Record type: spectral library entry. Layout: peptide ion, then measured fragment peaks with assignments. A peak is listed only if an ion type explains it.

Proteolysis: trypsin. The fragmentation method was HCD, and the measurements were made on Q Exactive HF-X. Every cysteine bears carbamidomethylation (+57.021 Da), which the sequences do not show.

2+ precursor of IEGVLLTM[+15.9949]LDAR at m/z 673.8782
175.122 18 y1
215.142 86 a2
243.137 100 b2
246.159 51 y2
270.185 21 int(GVL)
286.143 28 int(EGV)
300.159 94 b3
371.234 61 a4
381.219 20 b4-H2O
399.229 49 b4
552.810 22 y10^2+
658.361 30 y6-CH4SO
722.359 74 y6
771.446 37 y7-CH4SO
835.445 70 y7
884.530 52 y8-CH4SO
948.530 88 y8
1040.624 38 y10-CH4SO
1104.623 53 y10
Estimated confidence: 99%

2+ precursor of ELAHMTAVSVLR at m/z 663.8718
102.057 34 a1
104.055 100 imm(M)
110.073 48 imm(H)
175.122 27 y1
215.142 19 a2
288.207 36 y2
451.236 17 b4
507.288 41 y9^2+
542.807 22 y10^2+
654.867 49 precursor-H2O^2+
745.466 48 y7
876.510 49 y8
Estimated confidence: 99%

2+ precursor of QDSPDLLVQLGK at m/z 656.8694
101.073 25 a1
129.104 39 y1-H2O
130.088 10 y1-NH3
147.115 24 y1
186.125 10 y2-H2O
204.137 68 y2
213.090 48 int(PD)
216.101 19 a2
226.085 33 b2-H2O
227.069 36 b2-NH3
228.137 14 int(VQ)
244.096 75 b2
300.121 11 int(DSP)
313.118 25 b3-H2O
314.101 19 b3-NH3
317.223 55 y3
326.175 22 int(PDL)
331.129 36 b3
341.223 13 int(LVQ)
427.270 17 y4-H2O
428.257 30 y4-NH3
445.283 50 y4
491.807 51 y9^2+
525.201 14 b5-H2O
526.186 53 b5-NH3
544.352 71 y5
647.862 100 precursor-H2O^2+
666.393 10 int(PDLLVQ)
751.371 14 b7-H2O
752.362 17 b7-NH3
770.526 35 y7
850.436 10 b8-H2O
885.552 29 y8
978.501 13 b9-H2O
982.606 69 y9
1069.641 40 y10
1184.671 11 y11
Estimated confidence: 99%

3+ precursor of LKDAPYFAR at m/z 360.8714
112.089 8 imm(R-NH3)
120.083 100 imm(F)
136.078 37 imm(Y)
158.095 25 y1-NH3
175.121 79 y1
229.133 6 y2-NH3
246.159 25 y2
393.229 56 y3
428.256 11 b4
556.296 18 y4
Estimated confidence: 99%

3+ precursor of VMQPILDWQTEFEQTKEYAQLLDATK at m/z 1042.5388
101.073 64 imm(Q)
104.054 6 imm(M)
129.104 8 y1-H2O
147.115 9 y1
183.152 21 int(PI-CO)
203.124 65 a2
211.147 15 int(PI)
231.120 38 b2
260.109 17 int(MQ)
300.160 19 int(LDA)
319.201 16 y3
324.233 7 int(PIL)
359.179 42 b3
434.229 15 y4
439.262 14 int(PILD)
547.313 10 y5
660.400 8 y6
753.401 7 int(PILDWQ)
859.492 8 y8
892.962 7 y15^2+
923.148 27 y23^3+
983.494 7 b8
1008.014 15 y17^2+
1022.550 12 y9
1063.536 9 y18-NH3^2+
1072.053 13 y18^2+
1093.546 10 b9-H2O
1151.596 8 y10
1165.091 35 y19^2+
1222.605 35 y20^2+
1279.146 28 y21^2+
1335.680 8 y22^2+
1375.704 10 y23-NH3^2+
1384.206 100 y23^2+
1439.726 11 b24^2+
Estimated confidence: 99%